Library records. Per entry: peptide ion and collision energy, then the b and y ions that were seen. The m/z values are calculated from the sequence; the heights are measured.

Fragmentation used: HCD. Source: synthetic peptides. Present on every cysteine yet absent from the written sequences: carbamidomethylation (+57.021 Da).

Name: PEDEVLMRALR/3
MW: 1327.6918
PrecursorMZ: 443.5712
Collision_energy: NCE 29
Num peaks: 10
175.119 6 y1
227.103 7 b2
342.130 6 b3
359.240 1 y3
380.237 3 y6 2+
429.771 9 y7 2+
471.172 2 b4
494.292 26 y8 2+
551.805 68 y9 2+
616.327 100 y10 2+

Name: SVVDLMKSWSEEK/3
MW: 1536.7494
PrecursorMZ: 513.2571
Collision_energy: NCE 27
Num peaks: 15
147.113 2 y1
187.108 20 b2
276.155 4 y2
286.176 3 b3
447.222 1 y7 2+
492.230 2 y4
512.742 4 y8 2+
569.284 13 y9 2+
626.798 26 y10 2+
676.332 100 y11 2+
678.309 2 y5
725.866 2 y12 2+
765.341 7 y6
893.436 4 y7
1024.477 2 y8

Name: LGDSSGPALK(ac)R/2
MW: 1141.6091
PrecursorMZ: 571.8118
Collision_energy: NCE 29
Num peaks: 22
171.113 16 b2
175.119 12 y1
286.140 31 b3
313.703 13 y5 2+
342.214 6 y6 2+
345.224 21 y2
373.172 11 b4
385.730 5 y7 2+
429.246 3 y8 2+
458.309 15 y3
460.204 6 b5
515.270 3 y10 2+
517.225 5 b6
529.346 7 y4
626.398 80 y5
683.420 100 y6
685.315 2 b8
770.452 60 y7
857.484 37 y8
968.505 2 b10
972.511 21 y9
1029.532 36 y10

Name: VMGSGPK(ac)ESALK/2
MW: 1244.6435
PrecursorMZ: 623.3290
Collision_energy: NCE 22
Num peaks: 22
147.113 9 y1
231.116 38 b2
260.197 2 y2
288.138 8 b3
331.234 1 y3
375.170 12 b4
407.737 5 y7 2+
418.266 8 y4
432.191 7 b5
436.248 12 y8 2+
479.764 7 y9 2+
508.275 60 y10 2+
547.309 6 y5
573.795 43 y11 2+
814.467 22 y7
828.392 2 b8
871.488 29 y8
958.520 13 y9
986.461 1 b10
1015.542 100 y10
1099.545 6 b11
1146.582 5 y11

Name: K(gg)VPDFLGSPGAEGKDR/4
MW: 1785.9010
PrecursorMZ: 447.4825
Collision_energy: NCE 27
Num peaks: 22
175.119 4 y1
238.135 1 y4 2+
277.144 5 y8 3+
338.175 1 y6 2+
342.214 10 b2
366.685 4 y7 2+
415.212 100 y8 2+
458.728 12 y9 2+
475.262 6 y4
482.572 7 y14 3+
487.239 50 y10 2+
543.781 9 y11 2+
554.293 10 b4
604.305 6 y5
617.315 4 y12 2+
674.828 2 y13 2+
675.342 6 y6
701.362 32 b5
732.363 12 y7
829.416 8 y8
871.467 1 b7
973.470 2 y10

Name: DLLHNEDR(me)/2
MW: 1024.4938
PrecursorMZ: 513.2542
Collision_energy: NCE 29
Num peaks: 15
189.135 26 y1
229.118 34 b2
304.162 8 y2
342.202 3 b3
342.657 100 y5 2+
399.199 56 y6 2+
433.204 8 y3
455.741 15 y7 2+
479.261 10 b4
547.247 65 y4
593.304 3 b5
684.306 74 y5
722.347 3 b6
797.390 23 y6
837.374 8 b7

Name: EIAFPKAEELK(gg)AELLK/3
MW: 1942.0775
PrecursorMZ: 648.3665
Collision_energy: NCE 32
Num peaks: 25
147.113 10 y1
243.134 12 b2
260.197 9 y2
314.171 9 b3
373.281 6 y3
408.253 3 y6 2+
464.795 3 y7 2+
502.324 6 y4
573.361 19 y5
686.387 2 b6
693.404 11 y11 2+
721.388 1 b12 2+
741.930 100 y12 2+
815.464 26 y13 2+
850.983 32 y14 2+
886.467 2 b8
907.525 1 y15 2+
928.583 5 y7
1015.509 1 b9
1057.625 5 y8
1128.594 3 b10
1186.668 5 y9
1257.705 12 y10
1385.800 1 y11
1482.853 2 y12

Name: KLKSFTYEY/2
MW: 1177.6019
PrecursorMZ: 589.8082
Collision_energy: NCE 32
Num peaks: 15
182.081 100 y1
242.186 14 b2
311.124 9 y2
353.218 5 b6 2+
370.281 14 b3
434.750 8 b7 2+
457.313 5 b4
474.187 5 y3
499.271 11 b8 2+
604.382 15 b5
705.429 31 b6
868.493 63 b7
937.430 17 y7
997.535 45 b8
1050.514 8 y8

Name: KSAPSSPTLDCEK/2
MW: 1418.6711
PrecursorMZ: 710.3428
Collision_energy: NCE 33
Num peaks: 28
147.113 15 y1
216.134 11 b2
276.155 7 y2
287.171 32 b3
384.224 1 b4
431.702 3 y7 2+
436.186 32 y3
471.256 4 b5
475.218 2 y8 2+
492.753 1 b10 2+
551.213 22 y4
558.288 9 b6
567.261 26 y10 2+
602.779 15 y11 2+
646.295 1 y12 2+
664.297 10 y5
756.389 4 b8
765.345 5 y6
862.398 58 y7
869.473 5 b9
949.430 21 y8
984.500 15 b10
1036.462 21 y9
1133.514 100 y10
1144.530 4 b11
1204.551 24 y11
1273.573 10 b12
1291.583 38 y12

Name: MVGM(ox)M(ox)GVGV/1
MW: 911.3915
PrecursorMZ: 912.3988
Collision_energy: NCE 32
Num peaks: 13
175.108 5 y2
231.116 14 b2
274.176 5 y3
288.138 65 b3
435.173 100 b4
478.233 43 y5
582.208 24 b5
625.268 9 y6
639.230 61 b6
682.290 19 y7
738.298 39 b7
781.358 5 y8
795.320 10 b8

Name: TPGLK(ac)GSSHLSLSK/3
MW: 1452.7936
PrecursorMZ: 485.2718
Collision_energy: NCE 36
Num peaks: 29
147.113 58 y1
199.108 51 b2
234.145 100 y2
256.129 24 b3
342.706 35 y6 2+
347.229 19 y3
369.213 8 b4
385.706 1 b8 2+
386.222 11 y7 2+
429.738 6 y8 2+
434.261 93 y4
454.235 24 b9 2+
458.248 22 y9 2+
510.777 4 b10 2+
543.301 78 y10 2+
547.345 78 y5
554.293 8 b11 2+
599.843 14 y11 2+
610.835 3 b12 2+
628.354 36 y12 2+
654.351 8 b13 2+
676.880 14 y13 2+
684.404 25 y6
770.404 7 b8
771.436 22 y7
858.468 18 y8
907.463 3 b9
915.489 100 y9
1085.595 33 y10

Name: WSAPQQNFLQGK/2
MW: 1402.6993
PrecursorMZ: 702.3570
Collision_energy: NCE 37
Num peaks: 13
147.113 40 y1
204.134 100 y2
274.119 55 b2
332.193 57 y3
345.156 8 b3
445.277 67 y4
530.283 49 y9 2+
570.267 13 b5
592.345 34 y5
706.388 56 y6
834.447 45 y7
962.505 14 y8
1059.558 84 y9

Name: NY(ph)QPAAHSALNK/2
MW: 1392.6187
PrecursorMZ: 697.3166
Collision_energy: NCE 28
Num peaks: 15
147.113 4 y1
261.156 8 y2
358.080 41 b2
374.240 3 y3
454.751 3 y9 2+
486.138 43 b3
532.309 3 y5
624.264 3 b11 2+
640.295 13 y11 2+
669.368 15 y6
740.405 10 y7
908.495 100 y9
1036.553 8 y10
1133.478 10 b10
1247.521 8 b11

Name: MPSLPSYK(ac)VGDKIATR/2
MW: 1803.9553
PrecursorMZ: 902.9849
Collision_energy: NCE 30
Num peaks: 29
175.119 4 y1
229.101 18 b2
276.167 3 y2
316.133 35 b3
347.204 8 y3
429.217 18 b4
460.288 4 y4
526.269 1 b5
588.383 29 y5
596.838 3 y10 2+
613.301 1 b6
640.354 5 y11 2+
688.880 74 y12 2+
703.410 3 y6
745.422 13 y13 2+
760.431 22 y7
776.365 1 b7
788.938 7 y14 2+
837.465 20 y15 2+
859.500 17 y8
946.470 1 b8
1029.605 15 y9
1045.539 2 b9
1192.668 9 y10
1217.587 1 b11
1279.700 11 y11
1376.753 100 y12
1489.837 1 y13
1576.869 6 y14